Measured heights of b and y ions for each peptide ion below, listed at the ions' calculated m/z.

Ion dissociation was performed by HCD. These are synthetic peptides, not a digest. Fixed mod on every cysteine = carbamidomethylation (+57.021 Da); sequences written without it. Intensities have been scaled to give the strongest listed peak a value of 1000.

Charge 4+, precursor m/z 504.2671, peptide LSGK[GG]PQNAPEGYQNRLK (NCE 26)
m/z 147.113, intensity 10, ann y1
m/z 201.123, intensity 80, ann b2
m/z 250.645, intensity 10, ann b4²⁺
m/z 299.171, intensity 10, ann b5²⁺
m/z 363.201, intensity 30, ann b6²⁺
m/z 368.865, intensity 100, ann y9³⁺
m/z 392.544, intensity 10, ann y10³⁺
m/z 420.222, intensity 50, ann b7²⁺
m/z 439.746, intensity 30, ann y7²⁺
m/z 455.741, intensity 80, ann b8²⁺
m/z 500.283, intensity 120, ann b4
m/z 504.267, intensity 80, ann y8²⁺
m/z 505.595, intensity 190, ann y13³⁺
m/z 530.341, intensity 10, ann y4
m/z 552.793, intensity 1000, ann y9²⁺
m/z 586.308, intensity 40, ann y14³⁺
m/z 588.312, intensity 150, ann y10²⁺
m/z 605.315, intensity 80, ann y15³⁺
m/z 634.326, intensity 260, ann y16³⁺
m/z 645.333, intensity 210, ann y11²⁺
m/z 658.399, intensity 20, ann y5
m/z 709.363, intensity 30, ann y12²⁺
m/z 725.394, intensity 30, ann b6
m/z 757.889, intensity 520, ann y13²⁺
m/z 839.437, intensity 20, ann b7
m/z 878.484, intensity 40, ann y7
m/z 910.474, intensity 20, ann b8
m/z 1007.527, intensity 20, ann y8
m/z 1104.580, intensity 20, ann y9

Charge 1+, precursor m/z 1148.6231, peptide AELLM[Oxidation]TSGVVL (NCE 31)
m/z 201.087, intensity 270, ann b2
m/z 231.170, intensity 70, ann y2
m/z 314.171, intensity 1000, ann b3
m/z 427.255, intensity 540, ann b4
m/z 574.291, intensity 430, ann b5
m/z 575.340, intensity 40, ann y6
m/z 675.338, intensity 240, ann b6
m/z 722.375, intensity 40, ann y7
m/z 762.370, intensity 90, ann b7
m/z 819.392, intensity 300, ann b8
m/z 918.460, intensity 280, ann b9
m/z 1017.529, intensity 60, ann b10

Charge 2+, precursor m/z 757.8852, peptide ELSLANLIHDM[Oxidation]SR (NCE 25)
m/z 175.119, intensity 60, ann y1
m/z 243.134, intensity 90, ann b2
m/z 262.151, intensity 50, ann y2
m/z 330.166, intensity 190, ann b3
m/z 409.186, intensity 180, ann y3
m/z 443.250, intensity 70, ann b4
m/z 496.282, intensity 100, ann b9²⁺
m/z 501.245, intensity 120, ann y8²⁺
m/z 514.287, intensity 140, ann b5
m/z 524.213, intensity 320, ann y4
m/z 536.764, intensity 140, ann y9²⁺
m/z 593.306, intensity 270, ann y10²⁺
m/z 628.330, intensity 130, ann b6
m/z 636.822, intensity 790, ann y11²⁺
m/z 661.272, intensity 1000, ann y5
m/z 693.364, intensity 160, ann y12²⁺
m/z 741.414, intensity 240, ann b7
m/z 774.356, intensity 630, ann y6
m/z 854.498, intensity 110, ann b8
m/z 887.440, intensity 290, ann y7
m/z 991.557, intensity 150, ann b9
m/z 1001.483, intensity 540, ann y8
m/z 1072.520, intensity 520, ann y9
m/z 1106.584, intensity 120, ann b10
m/z 1185.604, intensity 60, ann y10
m/z 1253.620, intensity 20, ann b11
m/z 1272.636, intensity 130, ann y11

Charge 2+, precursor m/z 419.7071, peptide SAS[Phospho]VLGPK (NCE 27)
m/z 147.113, intensity 160, ann y1
m/z 159.076, intensity 780, ann b2
m/z 207.639, intensity 20, ann y4²⁺
m/z 244.166, intensity 280, ann y2
m/z 301.187, intensity 870, ann y3
m/z 326.075, intensity 90, ann b3
m/z 376.191, intensity 80, ann y7²⁺
m/z 414.271, intensity 720, ann y4
m/z 513.340, intensity 330, ann y5
m/z 680.338, intensity 1000, ann y6
m/z 751.375, intensity 80, ann y7

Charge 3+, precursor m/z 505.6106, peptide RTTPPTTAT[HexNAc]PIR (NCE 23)
m/z 175.119, intensity 180, ann y1
m/z 228.632, intensity 110, ann b4²⁺
m/z 277.158, intensity 90, ann b5²⁺
m/z 327.682, intensity 110, ann b6²⁺
m/z 359.204, intensity 190, ann b3
m/z 385.256, intensity 1000, ann y3
m/z 413.725, intensity 130, ann b8²⁺
m/z 654.357, intensity 330, ann b6
m/z 755.405, intensity 190, ann b7
m/z 826.442, intensity 120, ann b8

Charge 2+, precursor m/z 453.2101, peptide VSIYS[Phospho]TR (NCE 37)
m/z 175.119, intensity 1000, ann y1
m/z 187.108, intensity 650, ann b2
m/z 276.167, intensity 760, ann y2
m/z 443.165, intensity 120, ann y3
m/z 606.228, intensity 30, ann y4
m/z 806.344, intensity 80, ann y6